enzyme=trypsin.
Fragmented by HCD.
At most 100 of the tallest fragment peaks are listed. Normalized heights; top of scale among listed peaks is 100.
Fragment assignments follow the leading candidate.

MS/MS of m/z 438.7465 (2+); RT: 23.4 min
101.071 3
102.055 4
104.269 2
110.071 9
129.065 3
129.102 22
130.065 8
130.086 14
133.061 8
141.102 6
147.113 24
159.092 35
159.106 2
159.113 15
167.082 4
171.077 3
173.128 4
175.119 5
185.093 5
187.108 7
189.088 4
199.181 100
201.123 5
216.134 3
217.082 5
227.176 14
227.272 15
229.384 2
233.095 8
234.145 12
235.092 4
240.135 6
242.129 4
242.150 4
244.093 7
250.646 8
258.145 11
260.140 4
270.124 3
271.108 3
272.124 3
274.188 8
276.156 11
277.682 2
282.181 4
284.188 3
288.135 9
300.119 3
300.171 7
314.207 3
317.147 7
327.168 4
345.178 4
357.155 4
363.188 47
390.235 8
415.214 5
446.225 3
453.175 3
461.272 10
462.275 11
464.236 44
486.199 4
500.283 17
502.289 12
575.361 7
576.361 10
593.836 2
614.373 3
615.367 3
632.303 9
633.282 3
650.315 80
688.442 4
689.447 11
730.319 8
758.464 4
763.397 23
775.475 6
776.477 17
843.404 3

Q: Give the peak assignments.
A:
a2: 199.181
y5: 650.315
y3: 363.188
y4: 464.236
imm(W): 159.092
y1: 147.113
y6: 763.397
y1-18: 129.102
y1-17: 130.086
b2: 227.176
y2-18: 258.145
y2: 276.156
int(WT): 288.135
y5-18: 632.303
y5-17^2: 317.147
int(LW): 300.171
int(SE): 217.082
imm(E): 102.055
y3-18: 345.178
int(WT-28): 260.140
int(TS): 189.088
y4-18: 446.225
int(WT-18): 270.124
int(TS-18): 171.077

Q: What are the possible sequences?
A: LLWTSEK 0.99

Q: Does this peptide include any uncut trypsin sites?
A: No, none.

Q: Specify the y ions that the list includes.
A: y1, y2, y3, y4, y5 and y6.

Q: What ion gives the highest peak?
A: m/z: 199.181 | Ion: a2 | Description: the first 2 residues (LL), charge 1+, minus CO